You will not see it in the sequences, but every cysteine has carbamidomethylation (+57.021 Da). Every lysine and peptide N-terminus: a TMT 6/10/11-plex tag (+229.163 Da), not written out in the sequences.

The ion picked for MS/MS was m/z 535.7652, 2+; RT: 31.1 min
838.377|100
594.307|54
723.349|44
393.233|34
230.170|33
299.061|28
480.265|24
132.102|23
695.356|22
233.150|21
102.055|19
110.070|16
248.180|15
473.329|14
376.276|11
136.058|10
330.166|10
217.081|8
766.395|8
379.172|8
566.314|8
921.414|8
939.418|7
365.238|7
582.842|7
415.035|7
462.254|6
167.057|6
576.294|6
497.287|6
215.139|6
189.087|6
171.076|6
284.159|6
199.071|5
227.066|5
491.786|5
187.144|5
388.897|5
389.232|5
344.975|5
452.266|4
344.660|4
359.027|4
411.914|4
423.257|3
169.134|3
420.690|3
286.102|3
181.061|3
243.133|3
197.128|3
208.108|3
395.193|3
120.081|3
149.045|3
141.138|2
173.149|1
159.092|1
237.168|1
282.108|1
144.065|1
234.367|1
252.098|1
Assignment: YSNEDTL
Estimated confidence: near certain
Lower-ranked matches: none
PTMs: only the fixed ones
Calculated monoisotopic mass: 1069.5131 Da
Error: +2.6 ppm
Bond coverage: 6 of 6
Source protein: Elongation factor 1-gamma (EEF1G, P26641)
Location: 297-303
Organism: Homo sapiens
Precursor neutral mass: 1069.516 Da
Peak annotations:
102.06	imm(E)
132.10	y_1+
189.09	int DT-CO
199.07	int DT-H2O
215.14	y_2-H2O+
217.08	int DT
230.17	intact tag
233.15	y_2+
330.17	y_3-H2O+
365.24	a_1+
393.23	b_1+
452.27	a_2+
462.25	b_2-H2O+
480.27	b_2+
566.31	a_3+
576.29	b_3-H2O+
594.31	b_3+
695.36	a_4+
723.35	b_4+
838.38	b_5+
921.41	b_6-H2O+
939.42	b_6+

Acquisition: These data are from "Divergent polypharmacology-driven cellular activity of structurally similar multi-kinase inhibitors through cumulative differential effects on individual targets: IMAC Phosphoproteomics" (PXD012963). Sampled organism(s): Homo sapiens. Conditions of this sample: strain: NCI-H1155; material: cells; health: lung cancer cell line; dose: 1 µM; time: 3 h; extract: IMAC phosphopeptide enrichment; tmt channels: DMSO vehicle, foretinib, cabozantinib (duplicates each). Enzyme used for proteolysis: trypsin. The mass spectrometer was Q Exactive.